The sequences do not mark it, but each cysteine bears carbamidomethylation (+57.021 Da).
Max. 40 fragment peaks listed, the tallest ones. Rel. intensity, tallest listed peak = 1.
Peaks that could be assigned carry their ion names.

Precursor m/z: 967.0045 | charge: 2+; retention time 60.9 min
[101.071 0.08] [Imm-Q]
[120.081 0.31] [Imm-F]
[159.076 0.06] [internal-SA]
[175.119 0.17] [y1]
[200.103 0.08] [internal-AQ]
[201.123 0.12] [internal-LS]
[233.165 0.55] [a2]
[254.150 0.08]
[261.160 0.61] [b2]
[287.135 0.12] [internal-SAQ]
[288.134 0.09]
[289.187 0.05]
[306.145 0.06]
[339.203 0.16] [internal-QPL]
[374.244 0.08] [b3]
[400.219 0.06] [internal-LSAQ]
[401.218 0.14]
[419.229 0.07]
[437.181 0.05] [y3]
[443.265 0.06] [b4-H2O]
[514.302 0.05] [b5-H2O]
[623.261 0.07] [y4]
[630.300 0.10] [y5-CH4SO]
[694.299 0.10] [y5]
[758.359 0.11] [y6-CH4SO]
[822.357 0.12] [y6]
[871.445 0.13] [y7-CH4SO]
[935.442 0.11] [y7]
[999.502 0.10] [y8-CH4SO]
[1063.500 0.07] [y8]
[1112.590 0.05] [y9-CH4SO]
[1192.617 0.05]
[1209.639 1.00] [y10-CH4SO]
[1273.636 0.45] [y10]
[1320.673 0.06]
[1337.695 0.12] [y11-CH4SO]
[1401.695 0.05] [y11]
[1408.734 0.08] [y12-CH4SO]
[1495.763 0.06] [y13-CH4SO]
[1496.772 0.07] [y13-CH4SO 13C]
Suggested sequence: FLLSAQPLQLQAWM[+15.9949]DR
Confidence: 0.99
Chemical formula: C88H137N23O24S
Theoretical neutral mass: 1931.9928 Da
Share of listed intensity explained: 90%
Backbone bonds with an ion: 11 of 15
Taxon: Homo sapiens
Precursor neutral mass: 1931.994 Da
Residues whose order the peaks leave open: F1-L2, S4-A5, P7-L8, M14-D15

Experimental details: The sample is from Homo sapiens. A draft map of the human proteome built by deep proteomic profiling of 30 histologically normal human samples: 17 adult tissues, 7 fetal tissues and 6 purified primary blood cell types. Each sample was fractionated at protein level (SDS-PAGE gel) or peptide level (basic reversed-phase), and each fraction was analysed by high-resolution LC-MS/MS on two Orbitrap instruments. Sample conditions: clinical group: histologically normal; time: adult; material: retina; extract: SDS-PAGE gel protein fractionation; method: gel fractionation, LTQ Orbitrap Velos; fraction: 16. Digest: trypsin. Which fragmentation method? HCD.